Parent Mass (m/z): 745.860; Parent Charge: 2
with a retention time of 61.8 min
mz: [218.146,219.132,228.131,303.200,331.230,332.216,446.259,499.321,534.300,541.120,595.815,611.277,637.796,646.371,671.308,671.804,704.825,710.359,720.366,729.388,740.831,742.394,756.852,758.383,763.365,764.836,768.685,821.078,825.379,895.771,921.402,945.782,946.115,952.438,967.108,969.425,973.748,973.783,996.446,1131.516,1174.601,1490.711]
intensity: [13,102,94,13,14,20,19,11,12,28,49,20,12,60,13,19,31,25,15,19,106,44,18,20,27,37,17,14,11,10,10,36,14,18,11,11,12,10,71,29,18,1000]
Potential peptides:
- DGSTLHVDNGYISL - 0.90
Modifications: none | Intensity explained: 62% | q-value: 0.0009 | Protein: Single-stranded DNA-binding protein (CPM_0454, A0A1N5T734) | Position in protein: 68-81 | Organism: Cuniculiplasma divulgatum | Neutral mass: 1489.705 Da | Termini: one end was not made by the enzyme | Order not shown by the fragments: D1-H6, N9-G10, S13-L14
Peak identities: 219.132 is y2, 332.216 is y3, 611.277 is b6, 710.359 is b7, 825.379 is b8, 996.446 is b10, 534.300 is y5-H2O, 763.365 is y7-H2O, 921.402 is b9-H2O, 671.308 is b13-H2O(2+), 671.804 is b13-NH3(2+), 1490.711 is prec

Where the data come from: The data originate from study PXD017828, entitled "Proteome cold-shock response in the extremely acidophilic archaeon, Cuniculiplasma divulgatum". This sample is of Cuniculiplasma divulgatum origin. Conditions of this sample: strain: S5 (JCM 30642T); material: cells; medium: modified DSMZ medium 88. Digest: trypsin.